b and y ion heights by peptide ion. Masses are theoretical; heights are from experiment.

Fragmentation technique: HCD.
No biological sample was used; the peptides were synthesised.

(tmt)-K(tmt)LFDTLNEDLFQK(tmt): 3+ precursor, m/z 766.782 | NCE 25
[252.671, 1%] y2(2+)
[294.218, 3%] b1(2+)
[326.205, 7%] y3(2+)
[350.760, 6%] b2(2+)
[376.276, 39%] y1
[382.747, 2%] y4(2+)
[424.294, 9%] b3(2+)
[481.807, 99%] b4(2+)
[504.334, 58%] y2
[504.782, 1%] y6(2+)
[532.331, 17%] b5(2+)
[561.803, 3%] y7(2+)
[587.428, 2%] b1
[588.873, 47%] b6(2+)
[645.895, 36%] b7(2+)
[651.403, 65%] y3
[700.512, 1%] b2
[710.416, 51%] b8(2+)
[764.487, 37%] y4
[767.930, 100%] b9(2+)
[824.472, 99%] b10(2+)
[847.581, 1%] b3
[879.514, 27%] y5
[898.006, 48%] b11(2+)
[962.035, 20%] b12(2+)
[1008.556, 13%] y6
[1063.655, 4%] b5
[1122.599, 17%] y7
[1176.739, 4%] b6
[1235.683, 3%] y8
[1290.782, 3%] b7
[1336.731, 20%] y9
[1451.758, 2%] y10
[1534.852, 2%] b9

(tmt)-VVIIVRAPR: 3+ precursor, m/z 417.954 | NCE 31
[172.108, 2%] y3(2+)
[175.119, 15%] y1
[250.159, 2%] y4(2+)
[272.172, 9%] y2
[299.693, 4%] y5(2+)
[329.239, 20%] b1
[343.209, 21%] y3
[356.235, 2%] y6(2+)
[412.777, 7%] y7(2+)
[428.307, 77%] b2
[455.326, 15%] b6(2+)
[462.311, 27%] y8(2+)
[490.845, 5%] b7(2+)
[499.310, 3%] y4
[541.391, 100%] b3
[598.378, 6%] y5
[654.475, 31%] b4
[711.462, 6%] y6
[753.544, 4%] b5
[824.547, 6%] y7
[923.615, 4%] y8

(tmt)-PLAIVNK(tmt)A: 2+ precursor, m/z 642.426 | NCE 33
[327.223, 5%] b1
[440.307, 73%] b2
[447.313, 23%] y2
[511.344, 100%] b3
[561.356, 60%] y3
[597.902, 93%] b7(2+)
[624.428, 73%] b4
[660.424, 91%] y4
[723.497, 45%] b5
[773.508, 74%] y5
[837.540, 16%] b6
[844.545, 69%] y6
[957.629, 19%] y7

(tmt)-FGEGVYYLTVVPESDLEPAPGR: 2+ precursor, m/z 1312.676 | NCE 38
[175.119, 10%] y1
[232.140, 1%] y2
[329.193, 22%] y3
[377.239, 22%] b1
[400.230, 3%] y4
[434.260, 14%] b2
[497.283, 100%] y5
[563.303, 33%] b3
[620.324, 43%] b4
[626.326, 5%] y6
[719.393, 45%] b5
[739.410, 54%] y7
[882.456, 37%] b6
[941.469, 11%] y9
[1045.519, 26%] b7
[1070.511, 1%] y10
[1158.603, 14%] b8
[1167.564, 28%] y11
[1259.651, 10%] b9
[1266.632, 9%] y12
[1358.719, 5%] b10
[1365.701, 5%] y13
[1457.788, 6%] b11
[1466.749, 6%] y14
[1579.833, 4%] y15
[1742.896, 2%] y16
[1905.959, 1%] y17

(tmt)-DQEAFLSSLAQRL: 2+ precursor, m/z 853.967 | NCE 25
[345.197, 78%] b1
[416.262, 12%] y3
[473.256, 19%] b2
[600.383, 12%] y5
[602.298, 48%] b3
[673.335, 28%] b4
[687.415, 13%] y6
[774.447, 27%] y7
[788.420, 100%] b12(2+)
[820.404, 35%] b5
[887.531, 22%] y8
[933.488, 40%] b6
[1034.599, 21%] y9
[1105.636, 30%] y10
[1107.552, 10%] b8
[1220.636, 12%] b9
[1234.679, 12%] y11
[1291.673, 12%] b10
[1362.738, 37%] y12

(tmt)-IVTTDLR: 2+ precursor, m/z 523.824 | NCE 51
[175.119, 81%] y1
[288.203, 100%] y2
[343.254, 42%] b1
[403.230, 2%] y3
[442.323, 18%] b2
[543.370, 7%] b3
[605.325, 1%] y5
[644.418, 2%] b4
[704.394, 2%] y6
[759.445, 5%] b5

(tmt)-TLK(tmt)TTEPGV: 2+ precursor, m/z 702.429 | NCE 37
[175.108, 7%] y2
[272.160, 49%] y3
[331.218, 12%] b1
[444.302, 7%] b2
[451.807, 11%] b4(2+)
[502.331, 26%] b5(2+)
[566.853, 100%] b6(2+)
[615.379, 10%] b7(2+)
[643.890, 11%] b8(2+)
[801.560, 3%] b3
[902.608, 2%] b4
[960.556, 3%] y7
[1003.655, 2%] b5
[1073.640, 2%] y8
[1132.698, 9%] b6